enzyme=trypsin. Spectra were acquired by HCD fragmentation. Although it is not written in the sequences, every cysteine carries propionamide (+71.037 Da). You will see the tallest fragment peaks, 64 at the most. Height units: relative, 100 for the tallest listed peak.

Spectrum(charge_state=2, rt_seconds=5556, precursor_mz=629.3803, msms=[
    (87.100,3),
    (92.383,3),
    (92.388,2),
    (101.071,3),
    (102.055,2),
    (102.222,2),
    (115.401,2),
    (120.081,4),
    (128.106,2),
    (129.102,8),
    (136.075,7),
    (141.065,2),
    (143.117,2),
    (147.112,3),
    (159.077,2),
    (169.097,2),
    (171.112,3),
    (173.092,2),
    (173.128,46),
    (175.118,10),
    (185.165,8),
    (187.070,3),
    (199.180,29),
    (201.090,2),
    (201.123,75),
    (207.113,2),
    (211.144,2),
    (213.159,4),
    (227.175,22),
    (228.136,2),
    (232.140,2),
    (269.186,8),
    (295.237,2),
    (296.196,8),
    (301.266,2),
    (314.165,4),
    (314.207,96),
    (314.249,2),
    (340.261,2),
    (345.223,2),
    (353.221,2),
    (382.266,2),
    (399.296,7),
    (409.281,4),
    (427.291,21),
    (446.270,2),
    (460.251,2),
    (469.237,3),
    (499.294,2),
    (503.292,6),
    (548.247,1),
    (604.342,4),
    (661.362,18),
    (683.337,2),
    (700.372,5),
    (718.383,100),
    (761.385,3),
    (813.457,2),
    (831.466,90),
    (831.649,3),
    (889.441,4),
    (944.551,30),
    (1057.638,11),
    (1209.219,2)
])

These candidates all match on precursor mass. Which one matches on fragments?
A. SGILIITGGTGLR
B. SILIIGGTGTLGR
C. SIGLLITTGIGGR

Choice B, SILIIGGTGTLGR. The b and y ion matches total 5 for A, 14 for B and 5 for C.

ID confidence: 99%
Marked peaks:
ion	m/z
internal-GT-H2O	141.065
internal-IG-CO	143.117
internal-GT	159.077
internal-IG	171.112
a2	173.128
y1	175.118
internal-IL-CO	199.180
b2	201.123
internal-IL	227.175
internal-IGG	228.136
y2	232.140
b3-H2O	296.196
b3	314.207
internal-ILI	340.261
y3	345.223
a4	399.296
b4-H2O	409.281
b4	427.291
y4	446.270
y5	503.292
y6	604.342
y7	661.362
y8-H2O	700.372
y8	718.383
y9-H2O	813.457
y9	831.466
y10	944.551
y11	1057.638